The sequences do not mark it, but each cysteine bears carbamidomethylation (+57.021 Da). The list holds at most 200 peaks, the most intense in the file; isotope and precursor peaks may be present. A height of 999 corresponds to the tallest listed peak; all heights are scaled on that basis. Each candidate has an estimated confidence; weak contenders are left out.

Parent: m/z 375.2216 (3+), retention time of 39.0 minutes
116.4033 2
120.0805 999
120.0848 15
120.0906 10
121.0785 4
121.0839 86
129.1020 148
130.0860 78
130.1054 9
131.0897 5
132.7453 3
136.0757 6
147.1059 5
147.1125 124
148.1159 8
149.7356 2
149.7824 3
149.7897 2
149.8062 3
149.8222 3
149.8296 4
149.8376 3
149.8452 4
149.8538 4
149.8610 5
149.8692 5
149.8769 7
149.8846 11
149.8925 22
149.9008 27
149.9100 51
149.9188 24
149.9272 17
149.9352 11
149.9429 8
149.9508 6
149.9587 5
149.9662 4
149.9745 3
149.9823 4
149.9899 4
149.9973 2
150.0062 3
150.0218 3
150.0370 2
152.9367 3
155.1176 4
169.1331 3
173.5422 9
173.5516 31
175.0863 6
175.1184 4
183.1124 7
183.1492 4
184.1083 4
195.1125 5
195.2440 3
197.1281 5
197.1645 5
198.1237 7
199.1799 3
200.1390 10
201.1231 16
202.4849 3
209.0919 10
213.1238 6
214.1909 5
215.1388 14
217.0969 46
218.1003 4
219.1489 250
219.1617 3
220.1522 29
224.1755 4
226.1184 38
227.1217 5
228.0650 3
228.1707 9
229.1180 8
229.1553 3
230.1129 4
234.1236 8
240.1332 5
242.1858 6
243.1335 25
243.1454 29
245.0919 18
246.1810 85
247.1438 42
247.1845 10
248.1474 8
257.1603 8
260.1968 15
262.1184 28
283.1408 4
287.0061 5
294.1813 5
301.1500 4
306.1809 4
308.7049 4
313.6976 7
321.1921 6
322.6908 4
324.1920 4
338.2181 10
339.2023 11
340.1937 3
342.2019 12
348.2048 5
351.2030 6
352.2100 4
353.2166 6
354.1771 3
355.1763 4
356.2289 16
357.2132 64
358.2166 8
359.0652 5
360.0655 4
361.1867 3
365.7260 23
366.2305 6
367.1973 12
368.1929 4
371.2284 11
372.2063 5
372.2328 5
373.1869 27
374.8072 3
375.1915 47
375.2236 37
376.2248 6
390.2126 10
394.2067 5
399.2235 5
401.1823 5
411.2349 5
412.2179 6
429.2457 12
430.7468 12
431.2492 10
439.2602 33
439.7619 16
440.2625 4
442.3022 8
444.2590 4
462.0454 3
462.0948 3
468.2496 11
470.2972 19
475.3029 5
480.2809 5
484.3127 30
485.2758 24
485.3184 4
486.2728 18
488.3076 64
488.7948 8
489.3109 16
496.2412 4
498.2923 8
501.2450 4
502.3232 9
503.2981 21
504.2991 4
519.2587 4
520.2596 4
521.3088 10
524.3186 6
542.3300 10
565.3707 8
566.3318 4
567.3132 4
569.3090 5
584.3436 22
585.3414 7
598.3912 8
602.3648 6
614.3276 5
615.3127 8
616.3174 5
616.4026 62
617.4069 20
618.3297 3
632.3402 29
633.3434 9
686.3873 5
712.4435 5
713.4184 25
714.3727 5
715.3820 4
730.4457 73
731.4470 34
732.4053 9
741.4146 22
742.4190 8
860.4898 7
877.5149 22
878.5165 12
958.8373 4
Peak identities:
y1: 147.1125
y2: 246.1810
y4: 488.3076
y5: 616.4026
y5++: 308.7049
y6: 730.4457
y6++: 365.7260
y7: 877.5149
y7++: 439.2602
y8++: 488.7948
b2: 247.1438
y1-H2O: 129.1020
y1-NH3: 130.0860
y2-H2O: 228.1707
y2-NH3: 229.1553
y3-H2O: 357.2132
y4-H2O: 470.2972
y5-H2O: 598.3912
y6-NH3: 713.4184
y7-NH3: 860.4898
y7-NH3++: 430.7468
y8-NH3++: 480.2809
b6-NH3: 732.4053
a2: 219.1489
precursor+++: 375.2236
EV-CO internal: 201.1231
KI-CO internal: 214.1909
IE-CO internal: 215.1388
EV internal: 229.1180
FN-CO internal: 234.1236
KI internal: 242.1858
IE internal: 243.1335
NK internal: 243.1454
FN internal: 262.1184
IEV-H2O internal: 324.1920
IEV internal: 342.2019
KIE-H2O internal: 353.2166
NKI internal: 356.2289
VFN internal: 361.1867
KIE internal: 371.2284
FNK internal: 390.2126
FNKI internal: 503.2981
immonium F: 120.0805
y1-H2O isotope: 130.1054
y1-NH3 isotope: 131.0897
y1 isotope: 148.1159
a2 isotope: 220.1522
y2 isotope: 247.1845
b2 isotope: 248.1474
y3-H2O isotope: 358.2166
y6++ isotope: 366.2305
KIE internal isotope: 372.2328
y7-NH3++ isotope: 431.2492
y7++ isotope: 439.7619
y7++ 2nd isotope: 440.2625
y4 isotope: 489.3109
FNKI internal isotope: 504.2991
y5 isotope: 617.4069
y6 isotope: 731.4470
y7 isotope: 878.5165
Hits:
1) FVFNKIEVK	secure, 99%
Mods: none
Formula: C55H86N12O13
Calculated mass: 1122.6437 Da
Intensity explained: 68%
Cleavages seen: 7 of 8
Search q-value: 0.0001
Protein's organism: Mus musculus
Observed mass: 1122.643 Da

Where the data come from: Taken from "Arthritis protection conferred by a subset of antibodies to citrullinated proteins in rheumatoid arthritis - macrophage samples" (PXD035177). The material is from Mus musculus. Sample details: material: macrophage protein extract; treatment: LPS stimulation overnight; dose: 500 ng/ml LPS; extract: immunoprecipitation with biotinylated monoclonal antibody. Proteins were proteolysed with trypsin. MS2 spectra: HCD, acquired on Orbitrap Fusion Lumos.